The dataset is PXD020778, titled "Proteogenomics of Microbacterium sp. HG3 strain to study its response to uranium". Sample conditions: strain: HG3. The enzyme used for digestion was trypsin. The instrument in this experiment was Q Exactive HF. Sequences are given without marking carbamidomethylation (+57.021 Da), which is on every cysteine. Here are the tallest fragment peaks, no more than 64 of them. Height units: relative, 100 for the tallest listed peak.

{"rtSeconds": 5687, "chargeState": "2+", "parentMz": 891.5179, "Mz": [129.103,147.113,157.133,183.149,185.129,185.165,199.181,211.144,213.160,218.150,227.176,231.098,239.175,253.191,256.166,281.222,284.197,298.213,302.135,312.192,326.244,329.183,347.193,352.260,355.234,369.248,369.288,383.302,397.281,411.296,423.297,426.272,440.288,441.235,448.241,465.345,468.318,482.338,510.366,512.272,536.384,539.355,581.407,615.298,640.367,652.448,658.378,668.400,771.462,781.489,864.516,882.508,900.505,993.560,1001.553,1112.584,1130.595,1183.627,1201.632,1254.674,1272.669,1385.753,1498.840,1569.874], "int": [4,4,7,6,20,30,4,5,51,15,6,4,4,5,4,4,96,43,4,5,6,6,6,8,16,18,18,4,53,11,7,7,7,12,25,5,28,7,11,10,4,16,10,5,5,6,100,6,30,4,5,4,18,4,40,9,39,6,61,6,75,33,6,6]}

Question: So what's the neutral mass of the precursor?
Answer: First m/z − 1.00728, then × 2: 1781.021 Da.

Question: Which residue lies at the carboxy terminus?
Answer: Lysine [K].

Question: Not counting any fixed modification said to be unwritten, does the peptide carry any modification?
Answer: No reportable modification.

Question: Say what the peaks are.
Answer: y1 (147.113); y2 (218.150); y3 (347.193); y4 (448.241); y6 (658.378); y7 (771.462); y8 (900.505); y9 (1001.553); y10 (1130.595); y11 (1201.632); y12 (1272.669); y13 (1385.753); y14 (1498.840); y15 (1569.874); b2 (213.160); b3 (284.197); b4 (397.281); b5 (510.366); b6 (581.407); b8 (781.489); y1-H2O (129.103); y3-H2O (329.183); y6-H2O (640.367); y10-H2O (1112.584); y11-H2O (1183.627); b9-H2O (864.516); b10-H2O (993.560); a2 (185.165); a4 (369.288); precursor-H2O^2 (882.508); int IA-CO (157.133); int LP-CO (183.149); int IA (185.129); int LL-CO (199.181); int LP (211.144); int LL (227.176); int ET (231.098); int LAA (256.166); int IAL (298.213); int AET (302.135); int PIT (312.192); int ALLA (369.248); int IALL (411.296); int TELP (441.235); int PITEA (512.272)

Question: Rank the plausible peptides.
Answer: VIALLAAETELPITEAK [99%]

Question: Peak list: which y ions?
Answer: y1, y2, y3, y4, y6, y7, y8, y9, y10, y11, y12, y13, y14 and y15.

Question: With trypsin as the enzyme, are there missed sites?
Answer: Zero missed sites.